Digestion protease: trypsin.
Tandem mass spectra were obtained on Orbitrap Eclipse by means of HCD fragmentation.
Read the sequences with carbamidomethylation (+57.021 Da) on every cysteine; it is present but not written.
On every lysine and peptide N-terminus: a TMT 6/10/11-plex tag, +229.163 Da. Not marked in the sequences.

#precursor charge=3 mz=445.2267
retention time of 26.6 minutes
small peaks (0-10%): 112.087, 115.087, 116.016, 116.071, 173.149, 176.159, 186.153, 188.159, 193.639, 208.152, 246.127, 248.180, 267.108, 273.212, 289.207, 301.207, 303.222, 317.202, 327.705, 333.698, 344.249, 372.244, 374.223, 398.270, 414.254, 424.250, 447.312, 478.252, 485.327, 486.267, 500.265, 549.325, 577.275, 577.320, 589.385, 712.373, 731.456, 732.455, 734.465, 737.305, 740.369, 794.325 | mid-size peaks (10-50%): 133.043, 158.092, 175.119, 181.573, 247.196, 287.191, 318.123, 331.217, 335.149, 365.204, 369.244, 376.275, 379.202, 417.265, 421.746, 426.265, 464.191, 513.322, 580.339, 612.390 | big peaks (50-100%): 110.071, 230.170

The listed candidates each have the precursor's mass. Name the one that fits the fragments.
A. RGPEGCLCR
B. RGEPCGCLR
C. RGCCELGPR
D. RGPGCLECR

Result: D, RGPGCLECR. Looking at matched b and y ions, we get 5 for A, 2 for B, 2 for C and 9 for D.

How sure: 99%
Peaks accounted for: 175.12 is y1 | 335.15 is y2 | 464.19 is y3 | 577.28 is y4 | 737.31 is y5 | 794.33 is y6 | 193.64 is b1^2 | 379.20 is b5^2 | 500.27 is b7^2 | 158.09 is y1-NH3 | 318.12 is y2-NH3 | 426.27 is b2-NH3 | 580.34 is b4-NH3 | 740.37 is b5-NH3 | 112.09 is immonium R-NH3 | 133.04 is immonium C(cam) | 230.17 is whole tag